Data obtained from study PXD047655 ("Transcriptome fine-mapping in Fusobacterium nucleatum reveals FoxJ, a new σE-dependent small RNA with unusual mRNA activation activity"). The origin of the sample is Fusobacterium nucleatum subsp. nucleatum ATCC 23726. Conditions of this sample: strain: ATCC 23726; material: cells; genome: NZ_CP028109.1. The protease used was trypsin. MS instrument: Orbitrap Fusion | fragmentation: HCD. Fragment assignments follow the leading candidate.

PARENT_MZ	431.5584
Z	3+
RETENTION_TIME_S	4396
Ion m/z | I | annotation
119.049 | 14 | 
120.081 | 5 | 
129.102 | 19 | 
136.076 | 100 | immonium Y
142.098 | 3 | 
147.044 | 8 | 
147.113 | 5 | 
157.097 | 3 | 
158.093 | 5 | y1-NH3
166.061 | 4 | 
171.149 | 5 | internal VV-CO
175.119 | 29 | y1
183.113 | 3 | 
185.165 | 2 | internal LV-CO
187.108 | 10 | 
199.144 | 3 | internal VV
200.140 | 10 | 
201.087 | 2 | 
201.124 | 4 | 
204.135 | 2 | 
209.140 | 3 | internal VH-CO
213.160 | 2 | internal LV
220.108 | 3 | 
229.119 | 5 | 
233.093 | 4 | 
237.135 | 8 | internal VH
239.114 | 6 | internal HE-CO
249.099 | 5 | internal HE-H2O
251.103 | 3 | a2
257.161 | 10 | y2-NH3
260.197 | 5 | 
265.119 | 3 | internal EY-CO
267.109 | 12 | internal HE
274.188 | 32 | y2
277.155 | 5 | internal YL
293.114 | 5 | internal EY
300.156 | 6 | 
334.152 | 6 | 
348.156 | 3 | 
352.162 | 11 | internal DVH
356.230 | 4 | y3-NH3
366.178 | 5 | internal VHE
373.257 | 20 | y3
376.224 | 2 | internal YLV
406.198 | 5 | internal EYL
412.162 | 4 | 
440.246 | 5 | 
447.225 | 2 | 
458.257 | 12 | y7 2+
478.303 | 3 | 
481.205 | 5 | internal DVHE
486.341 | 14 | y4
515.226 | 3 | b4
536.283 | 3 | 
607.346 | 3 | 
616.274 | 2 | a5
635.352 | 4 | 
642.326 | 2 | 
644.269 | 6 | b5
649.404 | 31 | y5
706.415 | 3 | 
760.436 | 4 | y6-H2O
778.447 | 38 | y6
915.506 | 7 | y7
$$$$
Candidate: YDVHEYLVVR
Certainty: confident, 99%
Modifications: none; Precursor mass error: -2.1 ppm; Bond coverage: 7 of 9; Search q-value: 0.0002; Protein match: DNA-directed RNA polymerase subunit beta' (rpoC, Q8RHI7); Position in protein: 1001-1010; Neutral mass: 1291.653 Da; Stretches of unproven order: Y1-V3